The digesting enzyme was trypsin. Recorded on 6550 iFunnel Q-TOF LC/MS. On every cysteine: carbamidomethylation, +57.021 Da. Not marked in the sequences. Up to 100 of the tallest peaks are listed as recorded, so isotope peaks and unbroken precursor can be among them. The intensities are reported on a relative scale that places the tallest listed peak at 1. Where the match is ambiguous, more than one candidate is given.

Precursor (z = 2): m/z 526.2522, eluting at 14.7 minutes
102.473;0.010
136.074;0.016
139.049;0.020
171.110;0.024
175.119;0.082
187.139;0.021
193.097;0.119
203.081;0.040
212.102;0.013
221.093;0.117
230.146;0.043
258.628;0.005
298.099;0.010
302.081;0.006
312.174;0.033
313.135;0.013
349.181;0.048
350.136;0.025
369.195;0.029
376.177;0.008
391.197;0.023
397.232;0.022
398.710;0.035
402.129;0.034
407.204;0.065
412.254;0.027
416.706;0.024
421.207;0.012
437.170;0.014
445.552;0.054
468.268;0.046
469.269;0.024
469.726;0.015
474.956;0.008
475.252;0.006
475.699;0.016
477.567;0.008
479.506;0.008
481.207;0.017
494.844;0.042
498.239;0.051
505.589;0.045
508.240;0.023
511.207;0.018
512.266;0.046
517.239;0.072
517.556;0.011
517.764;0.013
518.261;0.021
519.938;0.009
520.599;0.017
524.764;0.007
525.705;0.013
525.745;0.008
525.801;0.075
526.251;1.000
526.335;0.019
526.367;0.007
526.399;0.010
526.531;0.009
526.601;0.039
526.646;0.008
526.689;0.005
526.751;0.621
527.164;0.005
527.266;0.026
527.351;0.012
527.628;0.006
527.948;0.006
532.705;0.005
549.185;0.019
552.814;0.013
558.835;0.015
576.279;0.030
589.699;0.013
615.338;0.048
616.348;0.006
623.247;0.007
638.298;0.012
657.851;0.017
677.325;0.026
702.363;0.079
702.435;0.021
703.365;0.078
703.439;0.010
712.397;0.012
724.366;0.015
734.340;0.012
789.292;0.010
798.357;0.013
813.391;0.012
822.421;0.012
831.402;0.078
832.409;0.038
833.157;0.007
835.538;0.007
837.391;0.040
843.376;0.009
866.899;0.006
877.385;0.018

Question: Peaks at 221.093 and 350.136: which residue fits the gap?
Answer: Delta = 129.043; match: glutamate (E) (residue mass 129.043).

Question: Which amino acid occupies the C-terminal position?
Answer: Arginine (R)

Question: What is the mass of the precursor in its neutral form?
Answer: Using (m/z − 1.00728) × 2, the mass is 1050.490 Da.

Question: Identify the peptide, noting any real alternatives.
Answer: GYESFGVHR
Estimated confidence: 99%

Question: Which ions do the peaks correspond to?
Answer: imm(Y) = 136.074 | y1 = 175.119 | a2 = 193.097 | b2-H2O = 203.081 | b2 = 221.093 | y2 = 312.174 | b3 = 350.136 | internal SFGV = 391.197 | y7-H2O(2+) = 407.204 | b4 = 437.170 | y4 = 468.268 | y4 iso1 = 469.269 | parent-H2O(2+) = 517.239 | parent(2+) = 526.251 | y5 = 615.338 | b6-H2O = 623.247 | y6 = 702.363 | y7-H2O = 813.391 | y7 = 831.402 | y7 iso1 = 832.409 | b8 = 877.385

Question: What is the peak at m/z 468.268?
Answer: The ion y4 gives the peak at m/z 468.268; it corresponds to the last 4 residues (GVHR), charge 1+.

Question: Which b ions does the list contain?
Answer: b2, b3, b4 and b8.

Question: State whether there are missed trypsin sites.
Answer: None present.

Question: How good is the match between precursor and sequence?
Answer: The calculated value is m/z 526.2514, and the resulting error is +1.5 ppm.